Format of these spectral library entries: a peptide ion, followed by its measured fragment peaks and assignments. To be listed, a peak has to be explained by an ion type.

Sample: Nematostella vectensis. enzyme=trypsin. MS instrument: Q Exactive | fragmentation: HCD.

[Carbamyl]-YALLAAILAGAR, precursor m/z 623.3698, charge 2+
855.536 | 1695 [y9]
742.462 | 8124 [y8]
671.417 | 4401 [y7]
504.282 | 1545 [b4]
487.297 | 1522 [y5]
391.196 | 6352 [b3]
374.216 | 2269 [y4]
278.114 | 9999 [b2]
207.076 | 1842 [b1]
136.076 | 1282 [immonium Y]
86.097 | 3586 [immonium L/I]
Confidence in the match: highly likely

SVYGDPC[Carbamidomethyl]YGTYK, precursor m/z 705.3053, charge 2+
1223.505 | 1526 [y10]
1060.436 | 1828 [y9]
1003.414 | 699 [y8]
888.388 | 6674 [y7]
870.377 | 467 [y7-H2O]
631.308 | 1057 [y5]
468.243 | 620 [y4]
444.699 | 1765 [y7++]
336.118 | 2817 [internal-YGD]
310.175 | 370 [y2]
258.090 | 546 [internal-PC[Carbamidomethyl]]
221.092 | 1061 [internal-YG]
187.108 | 2717 [b2]
159.113 | 8603 [a2]
147.113 | 857 [y1]
136.076 | 9999 [immonium Y]
130.087 | 355 [y1-NH3]
129.102 | 1620 [y1-H2O]
Confidence in the match: almost certain

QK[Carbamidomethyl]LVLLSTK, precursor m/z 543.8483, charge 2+
821.520 | 257 [b7-H2O]
773.513 | 2174 [y7]
734.495 | 429 [b6-H2O]
660.428 | 1821 [y6]
622.398 | 581 [b5-NH3]
621.410 | 602 [b5-H2O]
561.362 | 2210 [y5]
535.338 | 9999 [parent-NH3++]
534.843 | 7475 [parent-H2O++]
526.332 | 727 [b4]
509.309 | 857 [b4-NH3]
508.323 | 365 [b4-H2O]
479.818 | 510 [y8++]
448.276 | 1333 [y4]
427.266 | 433 [b3]
410.240 | 1289 [b3-NH3]
335.192 | 3003 [y3]
326.244 | 379 [internal-LVL]
317.182 | 266 [y3-H2O]
297.155 | 1175 [b2-NH3]
296.171 | 821 [b2-H2O]
248.160 | 1998 [y2]
230.149 | 591 [y2-H2O]
213.160 | 238 [internal-LV]
201.123 | 427 [internal-LS]
183.113 | 247 [internal-LS-H2O]
147.113 | 3225 [y1]
130.086 | 1389 [y1-NH3]
129.102 | 3645 [y1-H2O]
101.071 | 550 [a1]
86.097 | 2917 [immonium L/I]
84.081 | 2186 [immonium K-NH3]
84.045 | 457 [immonium Q-NH3]
Confidence in the match: highly likely
Also possible: [Carbamidomethyl]-QKLVLLSTK, less likely

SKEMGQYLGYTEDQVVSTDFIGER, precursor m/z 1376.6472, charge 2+
2277.072 | 1187 [y20]
2131.929 | 1483 [b19]
2092.013 | 3719 [y18]
1928.921 | 4603 [y17]
1828.842 | 1891 [b16]
1815.835 | 9999 [y16]
1758.806 | 1836 [y15]
1729.771 | 1631 [b15]
1595.761 | 5224 [y14]
1502.641 | 2878 [b13]
1494.707 | 2366 [y13]
1387.610 | 408 [b12]
1368.129 | 4748 [parent-NH3++]
1367.646 | 2159 [parent-H2O++]
1365.660 | 2284 [y12]
1250.639 | 4037 [y11]
1157.512 | 2619 [b10]
1122.589 | 2291 [y10]
1023.513 | 4793 [y9]
937.447 | 4630 [b8]
924.439 | 7813 [y8]
920.421 | 695 [b8-NH3]
919.418 | 457 [b8-H2O]
909.442 | 668 [a8]
837.412 | 1616 [y7]
824.359 | 2806 [b7]
796.364 | 364 [a7]
736.366 | 586 [y6]
661.295 | 1877 [b6]
644.278 | 942 [b6-NH3]
621.335 | 6208 [y5]
533.236 | 358 [b5]
476.214 | 705 [b4]
474.263 | 629 [y4]
361.183 | 4044 [y3]
345.174 | 418 [b3]
327.166 | 515 [b3-H2O]
216.134 | 582 [b2]
Confidence in the match: almost certain

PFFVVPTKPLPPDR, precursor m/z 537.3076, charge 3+
1020.581 | 1423 [y9]
694.389 | 3183 [y6]
560.331 | 671 [y10++]
510.796 | 1650 [y9++]
491.264 | 1200 [b4]
484.251 | 2167 [y4]
392.196 | 1402 [b3]
327.202 | 1152 [internal-PTK]
245.129 | 1609 [b2]
242.628 | 550 [y4++]
217.133 | 2558 [a2]
175.119 | 2392 [y1]
120.081 | 9999 [immonium F]
Confidence in the match: almost certain